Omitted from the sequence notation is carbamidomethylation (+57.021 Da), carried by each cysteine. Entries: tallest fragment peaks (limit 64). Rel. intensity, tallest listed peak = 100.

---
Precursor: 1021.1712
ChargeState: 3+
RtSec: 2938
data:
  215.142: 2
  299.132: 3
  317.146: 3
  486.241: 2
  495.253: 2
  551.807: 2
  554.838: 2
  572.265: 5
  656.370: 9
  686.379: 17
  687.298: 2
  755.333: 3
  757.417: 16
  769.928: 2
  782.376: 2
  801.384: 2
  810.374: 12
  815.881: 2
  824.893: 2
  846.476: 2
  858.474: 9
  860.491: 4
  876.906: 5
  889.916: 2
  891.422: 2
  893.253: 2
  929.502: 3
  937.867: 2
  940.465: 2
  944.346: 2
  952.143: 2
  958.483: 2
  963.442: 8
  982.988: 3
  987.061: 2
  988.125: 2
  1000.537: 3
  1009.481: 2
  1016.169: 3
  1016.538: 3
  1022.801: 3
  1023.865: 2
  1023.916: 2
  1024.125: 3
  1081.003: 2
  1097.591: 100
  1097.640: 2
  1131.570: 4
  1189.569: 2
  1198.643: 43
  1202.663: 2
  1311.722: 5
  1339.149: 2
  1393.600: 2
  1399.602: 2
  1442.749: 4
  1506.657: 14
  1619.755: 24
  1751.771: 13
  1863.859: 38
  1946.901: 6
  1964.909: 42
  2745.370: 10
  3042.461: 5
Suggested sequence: STQPASDIYEDEGILMITPAATAPELTAR [99%]
Mods: none | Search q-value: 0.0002 | Precursor neutral mass: 3060.492 Da | Order not fixed by the main ion series: S1-T2, P4-S6, E10-G13, P24-R29
Marked peaks: 1097.591 = y11, 1198.643 = y12, 1964.909 = b18, 1863.859 = b17, 1619.755 = b15, 686.379 = y6, 757.417 = y7, 1506.657 = b14, 2745.370 = y26, 858.474 = y8, 656.370 = y13^2, 963.442 = b9, 1946.901 = b18-18, 572.265 = b6, 1311.722 = y13, 1131.570 = y21^2, 1442.749 = y14, 929.502 = y9, 317.146 = b3, 1000.537 = y10, 299.132 = b3-18, 687.298 = b7, 958.483 = y27^3, 782.376 = b8-18, 769.928 = y15-17^2, 1393.600 = b13

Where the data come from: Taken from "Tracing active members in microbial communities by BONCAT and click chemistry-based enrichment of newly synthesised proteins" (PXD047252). The study's record names Saccharomyces cerevisiae and Escherichia coli str. K-12 substr. W3110. The study develops a workflow to enrich newly synthesised proteins labelled by BONCAT (azidohomoalanine) using click chemistry and streptavidin affinity capture for metaproteomics. It was tested on a mixture of AHA-labelled E. coli shifted from glucose to lactose and unlabelled yeast. It was then applied to a laboratory biogas reactor community shifted from glucose to ethanol. Recorded for this sample: extract: newly synthesised protein eluate (amino acid-blocked streptavidin beads). The protease here was trypsin. MS/MS acquired on Bruker Daltonics timsTOF series.